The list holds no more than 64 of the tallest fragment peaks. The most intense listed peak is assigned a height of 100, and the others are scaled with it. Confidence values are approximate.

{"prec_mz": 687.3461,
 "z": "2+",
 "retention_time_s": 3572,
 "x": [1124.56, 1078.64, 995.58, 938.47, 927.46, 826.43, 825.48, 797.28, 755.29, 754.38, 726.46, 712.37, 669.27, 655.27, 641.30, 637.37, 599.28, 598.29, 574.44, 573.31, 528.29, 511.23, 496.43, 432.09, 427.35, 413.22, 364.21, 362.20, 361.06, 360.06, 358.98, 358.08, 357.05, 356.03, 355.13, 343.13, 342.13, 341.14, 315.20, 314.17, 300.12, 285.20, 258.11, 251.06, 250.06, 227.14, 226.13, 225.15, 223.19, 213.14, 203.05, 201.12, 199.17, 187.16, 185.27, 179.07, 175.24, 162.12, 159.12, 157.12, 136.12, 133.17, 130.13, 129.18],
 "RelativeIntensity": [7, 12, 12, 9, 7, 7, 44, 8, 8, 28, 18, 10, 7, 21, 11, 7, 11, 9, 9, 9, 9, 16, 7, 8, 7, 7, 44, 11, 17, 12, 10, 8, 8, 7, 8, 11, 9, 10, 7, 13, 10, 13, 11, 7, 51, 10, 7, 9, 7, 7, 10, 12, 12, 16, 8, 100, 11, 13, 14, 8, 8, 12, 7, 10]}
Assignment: LIHFSGVALGEAC(cam) - secure
Molecular formula: C61H96N16O18S; Error: -2.4 ppm; Share of listed intensity explained: 49%; Source protein: T-complex protein 1 subunit beta (CCT2, P78371); Location: 359-371; Taxon: Homo sapiens; Cleavage: one end was not made by the enzyme; Order not fixed by the main ion series: none
Peaks accounted for: 179.07 y1; 199.17 a2; 227.14 b2; 250.06 y2; 361.06 y3-H2O; 364.21 b3; 413.22 b8 2+; 511.23 b4; 574.44 y11 2+; 598.29 b5; 637.37 b6-H2O; 655.27 b6; 754.38 b7; 755.29 b7 isotope; 825.48 b8; 826.43 b8 isotope; 938.47 b9; 995.58 b10; 1124.56 b11

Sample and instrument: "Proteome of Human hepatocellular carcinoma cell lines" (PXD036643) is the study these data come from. Sampled organism(s): Homo sapiens. Sample details: run type: fraction series; strain: HCCLM3; material: cultured cells; health: hepatocellular carcinoma; medium: DMEM with 10% fetal bovine serum; extract: whole-cell lysate tryptic peptides, high-pH reversed-phase fractionated; fraction: 6. Protein cleavage by trypsin. Which instrument and fragmentation? Q Exactive HF and HCD. Fragments were measured at unit resolution, so match them within 0.5 m/z.